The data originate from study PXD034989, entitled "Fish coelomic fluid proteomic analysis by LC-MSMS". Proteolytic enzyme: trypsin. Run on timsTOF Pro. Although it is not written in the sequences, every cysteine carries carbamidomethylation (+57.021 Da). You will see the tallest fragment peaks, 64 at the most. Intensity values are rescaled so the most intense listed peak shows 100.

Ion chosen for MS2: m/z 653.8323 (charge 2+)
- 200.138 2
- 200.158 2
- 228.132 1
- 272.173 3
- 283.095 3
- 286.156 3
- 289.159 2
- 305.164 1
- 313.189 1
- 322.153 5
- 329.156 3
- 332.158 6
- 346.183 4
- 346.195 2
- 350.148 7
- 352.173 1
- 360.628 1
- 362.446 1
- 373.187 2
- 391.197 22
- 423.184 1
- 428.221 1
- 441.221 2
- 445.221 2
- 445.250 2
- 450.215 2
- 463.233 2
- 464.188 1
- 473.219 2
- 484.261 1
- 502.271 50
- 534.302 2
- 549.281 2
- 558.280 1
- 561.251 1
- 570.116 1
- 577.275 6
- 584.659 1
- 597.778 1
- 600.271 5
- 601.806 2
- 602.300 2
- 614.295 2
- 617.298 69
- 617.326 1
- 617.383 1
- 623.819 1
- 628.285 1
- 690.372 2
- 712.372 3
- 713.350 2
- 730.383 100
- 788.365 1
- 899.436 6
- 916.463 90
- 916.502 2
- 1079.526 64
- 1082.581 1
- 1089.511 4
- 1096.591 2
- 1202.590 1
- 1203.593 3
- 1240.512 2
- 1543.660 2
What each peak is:
200.138,a2
228.132,b2
289.159,y3
322.153,int(YW-CO)
329.156,y4-NH3
346.183,y4
350.148,int(YW)
373.187,b3-H2O
391.197,b3
428.221,y5-NH3
445.250,y5
463.233,int(LYW)
502.271,y6
549.281,a4
577.275,b4
600.271,y7-NH3
617.298,y7
712.372,y8-H2O
713.350,y8-NH3
730.383,y8
788.365,b6-NH3
899.436,y9-NH3
916.463,y9
1079.526,y10
Assignment: NLYWIDGVGGGR, 99%
Modifications: none
Molecular formula: C59H87N17O17
Calculated monoisotopic mass: 1305.6466 Da
Precursor error: +2.6 ppm
Intensity explained: 86%
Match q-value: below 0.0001
Source protein: Low-density lipoprotein receptor-related protein 2-like (LOC115199868, A0A673X529)
Protein positions: 770-781
Neutral mass: 1305.650 Da
Residues the ladder does not order: N1-L2, G10-R12